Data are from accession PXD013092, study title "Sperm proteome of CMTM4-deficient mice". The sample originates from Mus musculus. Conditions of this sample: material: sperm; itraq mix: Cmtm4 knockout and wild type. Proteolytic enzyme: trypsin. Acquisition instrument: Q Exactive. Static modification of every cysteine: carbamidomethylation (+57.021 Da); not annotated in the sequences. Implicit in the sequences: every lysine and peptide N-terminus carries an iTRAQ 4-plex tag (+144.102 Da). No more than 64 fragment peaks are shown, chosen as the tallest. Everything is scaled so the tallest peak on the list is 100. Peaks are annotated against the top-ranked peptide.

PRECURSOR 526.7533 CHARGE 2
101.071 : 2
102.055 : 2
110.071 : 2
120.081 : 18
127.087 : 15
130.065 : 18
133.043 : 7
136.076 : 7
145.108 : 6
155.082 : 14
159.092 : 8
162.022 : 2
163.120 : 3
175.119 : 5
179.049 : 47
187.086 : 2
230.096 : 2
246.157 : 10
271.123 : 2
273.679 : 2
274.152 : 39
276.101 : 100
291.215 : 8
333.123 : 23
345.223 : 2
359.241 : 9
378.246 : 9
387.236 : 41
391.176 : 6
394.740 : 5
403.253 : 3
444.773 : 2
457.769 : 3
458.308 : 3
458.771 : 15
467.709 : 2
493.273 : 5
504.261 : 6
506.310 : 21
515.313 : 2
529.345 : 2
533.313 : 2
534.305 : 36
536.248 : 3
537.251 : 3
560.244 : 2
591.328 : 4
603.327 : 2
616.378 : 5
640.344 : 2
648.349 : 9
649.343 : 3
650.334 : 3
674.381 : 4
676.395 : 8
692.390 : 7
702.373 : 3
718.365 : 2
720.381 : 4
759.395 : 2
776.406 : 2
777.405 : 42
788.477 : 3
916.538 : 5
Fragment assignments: y1 = 179.049; y2 = 276.101; y3 = 333.123; b1 = 274.152; b2 = 387.236; b3 = 534.305; b4 = 720.381; b5 = 777.405; b4-H2O = 702.373; b5-H2O = 759.395; a1 = 246.157; a2 = 359.241; a3 = 506.310; a4 = 692.390; int GP-CO = 127.087; int GP = 155.082; int FWG = 391.176; int IFWG = 504.261; imm. E = 102.055; imm. F = 120.081; imm. C(cam) = 133.043; imm. W = 159.092; whole tag = 145.108
Rank 1: EIFWGPC
Certainty: 0.98
Other possibilities: -
Modifications: only the fixed ones; Molecular formula: C47[13C]3H69N10[15N]O12S; Mass error: +0.2 ppm; Cleavages seen: 6 of 6; Organism: Mus musculus; Measured neutral mass: 1051.492 Da; Stretches of unproven order: none